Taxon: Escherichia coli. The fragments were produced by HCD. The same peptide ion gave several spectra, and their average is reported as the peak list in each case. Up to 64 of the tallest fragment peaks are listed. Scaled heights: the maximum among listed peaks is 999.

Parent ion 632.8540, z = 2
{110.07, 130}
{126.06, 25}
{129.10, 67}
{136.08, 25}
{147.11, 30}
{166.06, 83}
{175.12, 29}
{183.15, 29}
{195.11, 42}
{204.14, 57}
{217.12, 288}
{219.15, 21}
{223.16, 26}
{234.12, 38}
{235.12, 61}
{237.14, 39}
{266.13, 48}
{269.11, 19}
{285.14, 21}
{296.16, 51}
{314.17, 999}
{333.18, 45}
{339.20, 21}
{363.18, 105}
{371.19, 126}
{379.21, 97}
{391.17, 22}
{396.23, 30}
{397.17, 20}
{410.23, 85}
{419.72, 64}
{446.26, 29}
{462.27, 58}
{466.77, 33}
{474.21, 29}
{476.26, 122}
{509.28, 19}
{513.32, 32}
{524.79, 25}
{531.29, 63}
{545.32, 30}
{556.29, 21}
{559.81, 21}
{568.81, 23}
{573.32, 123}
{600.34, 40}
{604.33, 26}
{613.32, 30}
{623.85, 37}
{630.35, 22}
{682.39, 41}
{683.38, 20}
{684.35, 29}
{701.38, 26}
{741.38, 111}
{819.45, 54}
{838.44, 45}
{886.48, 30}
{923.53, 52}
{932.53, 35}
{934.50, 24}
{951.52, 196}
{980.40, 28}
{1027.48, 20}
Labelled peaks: 110.07 [immonium H], 129.10 [y1-H2O], 147.11 [y1], 204.14 [y2], 333.18 [y3], 410.23 [b7++], 446.26 [y4], 466.77 [b8++], 531.29 [b9++], 559.81 [b10++], 623.85 [prec-H2O++], 682.39 [b6], 819.45 [b7], 932.53 [b8]
First choice: PVRDTLHLEGK - very high
Monoisotopic mass: 1263.6935 Da | Intensity explained: 17% | Cleavages seen: 5 of 10 | Protein match: Small ribosomal subunit protein bS1 (rpsA, P0AG67) | Protein positions: 140-150